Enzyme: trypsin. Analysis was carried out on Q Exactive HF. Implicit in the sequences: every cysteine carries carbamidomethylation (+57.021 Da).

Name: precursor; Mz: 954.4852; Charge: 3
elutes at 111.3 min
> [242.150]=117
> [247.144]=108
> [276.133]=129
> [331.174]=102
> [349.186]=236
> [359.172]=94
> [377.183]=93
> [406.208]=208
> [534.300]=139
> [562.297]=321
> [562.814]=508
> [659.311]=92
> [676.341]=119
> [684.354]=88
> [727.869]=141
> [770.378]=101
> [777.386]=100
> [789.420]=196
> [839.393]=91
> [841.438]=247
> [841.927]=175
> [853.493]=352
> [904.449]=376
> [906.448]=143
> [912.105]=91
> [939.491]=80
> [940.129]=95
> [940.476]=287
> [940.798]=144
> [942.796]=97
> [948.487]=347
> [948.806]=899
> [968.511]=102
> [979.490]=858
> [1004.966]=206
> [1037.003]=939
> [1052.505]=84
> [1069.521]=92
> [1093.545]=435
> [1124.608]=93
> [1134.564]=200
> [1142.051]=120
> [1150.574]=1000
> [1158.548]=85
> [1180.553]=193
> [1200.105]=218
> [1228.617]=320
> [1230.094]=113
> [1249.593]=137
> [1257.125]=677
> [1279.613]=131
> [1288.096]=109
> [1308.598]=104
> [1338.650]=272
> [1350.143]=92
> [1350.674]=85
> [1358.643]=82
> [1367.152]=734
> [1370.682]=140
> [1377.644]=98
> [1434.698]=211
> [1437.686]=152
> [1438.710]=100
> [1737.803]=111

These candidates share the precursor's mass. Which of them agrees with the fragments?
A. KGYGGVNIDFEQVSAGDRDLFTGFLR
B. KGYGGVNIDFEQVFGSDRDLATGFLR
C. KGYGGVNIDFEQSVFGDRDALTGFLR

Chosen: A (KGYGGVNIDFEQVSAGDRDLFTGFLR). Tally of matched b and y ions: 26 for A, 19 for B and 19 for C.

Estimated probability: 90%
Peak assignments: 1150.574 y20++, 1037.003 y18++, 948.806 p-NH3+++, 979.490 y17++, 1367.152 y25++, 1257.125 y23++, 562.814 y9++, 1093.545 y19++, 904.449 b9, 853.493 y7, 948.487 p-H2O+++, 562.297 b6, 1228.617 y22++, 1338.650 y24++, 841.438 y15++, 349.186 b3, 1200.105 y21++, 406.208 b4, 1004.966 b19++, 789.420 b8, 1180.553 b11, 1437.686 y13-NH3, 727.869 y13++, 534.300 a6, 1142.051 y20-NH3++, 676.341 b7, 1737.803 b17, 1308.598 b12, 968.511 y8, 331.174 b3-H2O, 1124.608 y9, 377.183 internal YGGV, 659.311 b7-NH3, 684.354 y12++, 1350.674 y12-NH3, 1052.505 b20-H2O++, 1358.643 y25-NH3++